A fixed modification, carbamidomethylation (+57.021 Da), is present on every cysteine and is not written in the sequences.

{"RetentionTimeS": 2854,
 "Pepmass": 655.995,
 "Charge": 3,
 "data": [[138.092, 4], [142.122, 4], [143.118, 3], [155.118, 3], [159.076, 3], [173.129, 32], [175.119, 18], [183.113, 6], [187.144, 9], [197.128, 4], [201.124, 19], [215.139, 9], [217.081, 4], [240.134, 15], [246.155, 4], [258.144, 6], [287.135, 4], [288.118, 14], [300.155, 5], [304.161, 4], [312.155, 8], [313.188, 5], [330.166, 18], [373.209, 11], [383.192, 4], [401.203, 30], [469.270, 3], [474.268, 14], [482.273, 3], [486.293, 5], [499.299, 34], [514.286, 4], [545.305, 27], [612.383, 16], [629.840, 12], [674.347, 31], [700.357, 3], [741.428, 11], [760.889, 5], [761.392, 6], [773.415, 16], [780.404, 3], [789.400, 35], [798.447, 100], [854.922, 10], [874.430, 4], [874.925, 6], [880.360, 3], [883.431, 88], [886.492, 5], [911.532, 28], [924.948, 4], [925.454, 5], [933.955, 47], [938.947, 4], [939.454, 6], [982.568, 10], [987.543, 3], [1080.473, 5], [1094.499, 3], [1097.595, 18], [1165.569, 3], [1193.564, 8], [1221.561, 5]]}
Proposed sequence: VTGMGFDRDTLVEAGIER, high, 99%
PTMs: none
Formula: C83H136N24O29S
Theoretical neutral mass: 1964.9626 Da
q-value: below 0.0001
From protein: Trk system potassium uptake protein trkA (K(+)-uptake protein trkA) (FRAAL2085, Q0RP01)
Protein positions: 63-80
Organism: Frankia alni
Order not shown by the fragments: F6-D7, R8-D9, G15-I16
Fragment matches: 159.08 int TG, 173.13 a_2, 175.12 y_1, 183.11 b_2-H2O, 201.12 b_2, 217.08 int DT, 240.13 b_3-H2O, 258.14 b_3, 287.14 y_2-NH3, 300.16 int VEA, 304.16 y_2, 474.27 y_4, 545.31 y_5, 629.84 y_11²⁺, 674.35 y_6, 760.89 y_13²⁺, 761.39 y_13²⁺ M+1, 773.42 y_7, 789.40 y_14²⁺, 854.92 y_15²⁺, 874.43 y_16-H2O²⁺, 874.93 y_16-NH3²⁺, 883.43 y_16²⁺, 886.49 y_8, 924.95 y_17-H2O²⁺, 925.45 y_17-H2O²⁺ M+1, 933.96 y_17²⁺, 987.54 y_9, 1080.47 b_10, 1165.57 a_11, 1193.56 b_11
Probable second peptide in the scan: LTDAIGEIPGVAR (2+, m/z 656.37): 215.14 b_2, 246.16 y_2, 330.17 b_3, 401.20 b_4, 499.30 y_5, 514.29 b_5, 612.38 y_6, 741.43 y_7, 798.45 y_8, 911.53 y_9, 982.57 y_10, 1097.60 y_11

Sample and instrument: The sample was obtained from Frankia alni ACN14a. Sample details: strain: ACN14a. Digested with trypsin. The peptides were measured on Q Exactive.